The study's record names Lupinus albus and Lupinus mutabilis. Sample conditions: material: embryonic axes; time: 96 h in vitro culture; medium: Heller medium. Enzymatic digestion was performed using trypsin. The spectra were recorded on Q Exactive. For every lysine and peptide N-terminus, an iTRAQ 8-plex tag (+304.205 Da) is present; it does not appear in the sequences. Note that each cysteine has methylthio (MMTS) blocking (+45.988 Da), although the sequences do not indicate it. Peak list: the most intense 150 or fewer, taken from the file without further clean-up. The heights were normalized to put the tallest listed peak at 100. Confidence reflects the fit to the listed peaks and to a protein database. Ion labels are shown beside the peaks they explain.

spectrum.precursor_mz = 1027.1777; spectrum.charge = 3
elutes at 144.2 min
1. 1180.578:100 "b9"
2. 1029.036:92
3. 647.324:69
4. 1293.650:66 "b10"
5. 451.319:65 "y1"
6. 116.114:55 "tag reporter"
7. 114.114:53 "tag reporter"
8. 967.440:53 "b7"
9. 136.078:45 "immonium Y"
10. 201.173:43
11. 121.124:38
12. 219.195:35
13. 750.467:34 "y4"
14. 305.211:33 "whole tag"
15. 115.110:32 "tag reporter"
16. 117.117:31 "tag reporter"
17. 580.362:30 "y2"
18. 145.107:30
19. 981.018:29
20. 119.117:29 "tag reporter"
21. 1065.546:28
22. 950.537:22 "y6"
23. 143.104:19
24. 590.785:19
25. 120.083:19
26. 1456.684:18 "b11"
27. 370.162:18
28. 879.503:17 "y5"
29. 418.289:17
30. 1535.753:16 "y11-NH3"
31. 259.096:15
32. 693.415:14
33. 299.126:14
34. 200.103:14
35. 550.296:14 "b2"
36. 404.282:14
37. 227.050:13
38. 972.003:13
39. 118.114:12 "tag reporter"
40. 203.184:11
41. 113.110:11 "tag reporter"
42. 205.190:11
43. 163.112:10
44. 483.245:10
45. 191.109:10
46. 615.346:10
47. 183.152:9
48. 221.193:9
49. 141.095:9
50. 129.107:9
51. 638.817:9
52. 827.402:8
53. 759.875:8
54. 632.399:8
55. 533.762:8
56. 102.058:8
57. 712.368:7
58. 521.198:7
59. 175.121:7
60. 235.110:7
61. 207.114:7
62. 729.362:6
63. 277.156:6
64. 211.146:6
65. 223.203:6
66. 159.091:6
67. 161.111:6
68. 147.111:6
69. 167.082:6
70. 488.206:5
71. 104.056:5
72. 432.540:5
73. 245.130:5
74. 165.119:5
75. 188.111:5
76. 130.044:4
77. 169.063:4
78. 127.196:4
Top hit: NMGSTGDVNLYAQMIDDAEGLEK
Confidence in the match: high, 90%
Could also be: -
Modifications: only the fixed ones; Molecular formula: C116[13C]14H211N33[15N]2O46S2; Calculated mass: 3078.5099 Da; Precursor error: +0.4 ppm; Protein match: Importin subunit alpha (Lalb_Chr02g0147941, A0A6A4QX36); Location: 450-472; Measured neutral mass: 3078.511 Da; Order not shown by the fragments: N1-M2, G3-D7, V8-N9, A12-D17, G20-L21